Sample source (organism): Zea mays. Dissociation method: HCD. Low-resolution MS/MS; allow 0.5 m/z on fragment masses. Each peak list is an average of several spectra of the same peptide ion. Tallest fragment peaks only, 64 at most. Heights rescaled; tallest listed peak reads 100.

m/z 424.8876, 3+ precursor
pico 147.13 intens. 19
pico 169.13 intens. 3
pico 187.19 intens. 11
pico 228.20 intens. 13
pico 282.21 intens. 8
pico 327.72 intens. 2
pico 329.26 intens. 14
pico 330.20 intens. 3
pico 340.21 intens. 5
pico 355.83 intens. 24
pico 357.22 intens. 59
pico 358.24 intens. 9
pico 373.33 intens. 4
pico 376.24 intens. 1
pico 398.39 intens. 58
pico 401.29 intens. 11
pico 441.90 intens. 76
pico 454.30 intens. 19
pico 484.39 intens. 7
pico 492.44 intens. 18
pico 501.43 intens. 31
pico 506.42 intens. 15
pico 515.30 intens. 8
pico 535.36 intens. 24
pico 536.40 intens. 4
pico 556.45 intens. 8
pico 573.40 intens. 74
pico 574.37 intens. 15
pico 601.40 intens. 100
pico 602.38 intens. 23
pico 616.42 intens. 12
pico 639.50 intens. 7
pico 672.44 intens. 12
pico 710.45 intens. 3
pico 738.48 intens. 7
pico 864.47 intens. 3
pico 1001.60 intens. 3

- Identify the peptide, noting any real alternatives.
  RAEPFHGSFPK (99%)

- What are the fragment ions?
  601.40: b5; 441.90: b8²⁺; 357.22: b3; 398.39: b7²⁺; 535.36: y5; 602.38: b5 M+1; 147.13: y1; 454.30: b4; 506.42: b9-H2O²⁺; 329.26: a3; 228.20: b2; 672.44: y6; 401.29: y7-H2O²⁺; 358.24: b3 M+1; 515.30: b9²⁺; 738.48: b6; 340.21: b3-NH3; 536.40: y5 M+1; 373.33: y3-H2O; 710.45: a6; 864.47: b8-H2O

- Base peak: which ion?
  At m/z 601.40: b5, corresponding to the first 5 residues (RAEPF), charge 1+.

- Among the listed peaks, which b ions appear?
  b2, b3, b4, b5, b6, b7, b8 and b9.

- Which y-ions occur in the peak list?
  y1, y5 and y6.

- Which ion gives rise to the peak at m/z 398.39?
  The signal at m/z 398.39 is annotated b7²⁺: the first 7 residues (RAEPFHG), charge 2+.